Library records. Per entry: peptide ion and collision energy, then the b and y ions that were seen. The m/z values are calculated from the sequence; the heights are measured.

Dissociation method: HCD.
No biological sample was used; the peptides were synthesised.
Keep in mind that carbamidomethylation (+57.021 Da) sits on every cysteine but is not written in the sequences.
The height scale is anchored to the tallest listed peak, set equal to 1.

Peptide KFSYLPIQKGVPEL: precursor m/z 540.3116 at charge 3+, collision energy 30
(980.5775 | 0.080) y9+
(977.5455 | 0.100) b8+
(849.4869 | 0.340) b7+
(770.4407 | 0.120) y7+
(744.4165 | 0.170) b13++
(736.4028 | 0.100) b6+
(679.8952 | 0.040) b12++
(672.3821 | 0.030) y12++
(642.3821 | 0.090) y6+
(639.3501 | 1.000) b5+
(631.3688 | 0.410) b11++
(581.8346 | 0.240) b10++
(526.2660 | 0.260) b4+
(490.7924 | 0.100) y9++
(457.2657 | 0.030) y4+
(425.2471 | 0.080) b7++
(368.7050 | 0.090) b6++
(363.2027 | 0.030) b3+
(358.1973 | 0.450) y3+
(276.1707 | 0.090) b2+
(132.1019 | 0.920) y1+

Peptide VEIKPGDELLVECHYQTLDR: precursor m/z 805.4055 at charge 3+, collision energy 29
(1546.7682 | 0.010) y12+
(1433.6842 | 0.040) y11+
(1320.6001 | 0.100) y10+
(1221.5317 | 0.170) y9+
(1193.6776 | 0.020) b11+
(1120.5488 | 0.020) b19++
(1093.5492 | 0.090) y18++
(1092.4891 | 0.090) y8+
(1037.0071 | 0.130) y17++
(981.5251 | 0.060) b9+
(972.9597 | 1.000) y16++
(955.9695 | 0.020) b16++
(932.4584 | 0.080) y7+
(924.4332 | 0.060) y15++
(895.9225 | 0.020) y14++
(868.4411 | 0.020) b8+
(838.4091 | 0.050) y13++
(795.3995 | 0.140) y6+
(773.8878 | 0.030) y12++
(739.3985 | 0.020) b7+
(717.3457 | 0.040) y11++
(660.8037 | 0.030) y10++
(632.3362 | 0.080) y5+
(611.2695 | 0.040) y9++
(567.3501 | 0.020) b5+
(547.8082 | 0.010) b10++
(546.7482 | 0.070) y8++
(504.2776 | 0.060) y4+
(491.2662 | 0.020) b9++
(470.2973 | 0.010) b4+
(466.7329 | 0.050) y7++
(434.7242 | 0.010) b8++
(403.2299 | 0.020) y3+
(342.2024 | 0.110) b3+
(290.1459 | 0.020) y2+
(229.1183 | 0.460) b2+
(175.1190 | 0.110) y1+

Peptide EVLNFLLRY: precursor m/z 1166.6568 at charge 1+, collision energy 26
(1037.6143 | 0.580) y8+
(985.5829 | 1.000) b8+
(829.4818 | 0.090) b7+
(716.3978 | 0.220) b6+
(711.4188 | 0.080) y5+
(603.3137 | 0.350) b5+

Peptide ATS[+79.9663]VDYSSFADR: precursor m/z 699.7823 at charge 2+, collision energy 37
(1059.4741 | 0.130) y9+
(960.4058 | 1.000) y8+
(845.3788 | 0.780) y7+
(682.3155 | 0.770) y6+
(595.2834 | 0.320) y5+
(554.1858 | 0.020) b5+
(508.2514 | 0.120) y4+
(361.1830 | 0.100) y3+
(340.0904 | 0.050) b3+
(290.1459 | 0.060) y2+
(175.1190 | 0.380) y1+
(173.0921 | 0.100) b2+

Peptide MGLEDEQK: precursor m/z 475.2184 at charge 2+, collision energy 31
(818.3890 | 1.000) y7+
(761.3676 | 0.220) y6+
(648.2835 | 0.350) y5+
(519.2409 | 0.240) y4+
(431.1959 | 0.020) b4+
(404.2140 | 0.070) y3+
(381.1874 | 0.030) y6++
(302.1533 | 0.070) b3+
(275.1714 | 0.140) y2+
(189.0692 | 0.280) b2+
(147.1128 | 0.070) y1+